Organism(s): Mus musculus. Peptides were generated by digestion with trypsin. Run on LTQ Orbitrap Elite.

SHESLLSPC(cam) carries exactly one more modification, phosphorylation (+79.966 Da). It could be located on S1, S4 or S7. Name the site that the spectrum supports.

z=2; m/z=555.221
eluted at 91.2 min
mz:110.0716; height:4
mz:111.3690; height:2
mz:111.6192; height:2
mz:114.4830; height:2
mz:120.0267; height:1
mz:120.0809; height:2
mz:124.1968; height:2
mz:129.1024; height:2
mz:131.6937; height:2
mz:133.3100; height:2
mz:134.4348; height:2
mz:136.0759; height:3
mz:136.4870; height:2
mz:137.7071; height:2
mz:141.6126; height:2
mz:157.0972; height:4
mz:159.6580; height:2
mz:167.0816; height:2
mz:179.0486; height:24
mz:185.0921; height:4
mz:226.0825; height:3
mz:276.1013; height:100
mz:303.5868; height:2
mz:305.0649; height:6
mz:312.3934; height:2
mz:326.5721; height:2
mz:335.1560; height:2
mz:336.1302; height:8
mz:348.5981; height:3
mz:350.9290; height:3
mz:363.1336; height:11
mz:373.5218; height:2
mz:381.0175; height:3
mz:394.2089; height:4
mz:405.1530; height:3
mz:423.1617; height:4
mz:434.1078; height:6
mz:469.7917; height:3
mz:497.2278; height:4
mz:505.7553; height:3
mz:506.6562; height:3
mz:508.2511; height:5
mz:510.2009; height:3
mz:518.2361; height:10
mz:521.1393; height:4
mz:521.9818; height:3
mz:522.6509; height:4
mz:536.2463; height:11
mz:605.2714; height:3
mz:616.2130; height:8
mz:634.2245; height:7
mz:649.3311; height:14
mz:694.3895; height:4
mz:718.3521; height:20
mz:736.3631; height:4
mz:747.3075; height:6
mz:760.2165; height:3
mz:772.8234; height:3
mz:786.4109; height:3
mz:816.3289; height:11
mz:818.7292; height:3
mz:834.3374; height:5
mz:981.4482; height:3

With the modification at S1, the peptide reads S(ph)HESLLSPC(cam). Agreement with b2 at 305.0649 and b3 at 434.1078 is found for S1 but not for S4. The fragment evidence, b2 at 305.0649, y3 at 363.1336 and b5 at 634.2245, agrees with S1 but not with S7.

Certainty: firm
Explained peaks: immonium H (110.0716), SP-CO internal (157.0972), SP-H2O internal (167.0816), y1 (179.0486), SP internal (185.0921), y2 (276.1013), b2 (305.0649), b3-H3PO4 (336.1302), y3 (363.1336), b4-H3PO4 (423.1617), b3 (434.1078), b4 (521.1393), b5-H3PO4 (536.2463), b5-H2O (616.2130), b5 (634.2245), b6-H3PO4 (649.3311), b7-H3PO4 (736.3631), b6 (747.3075), b7-H2O (816.3289), b7 (834.3374)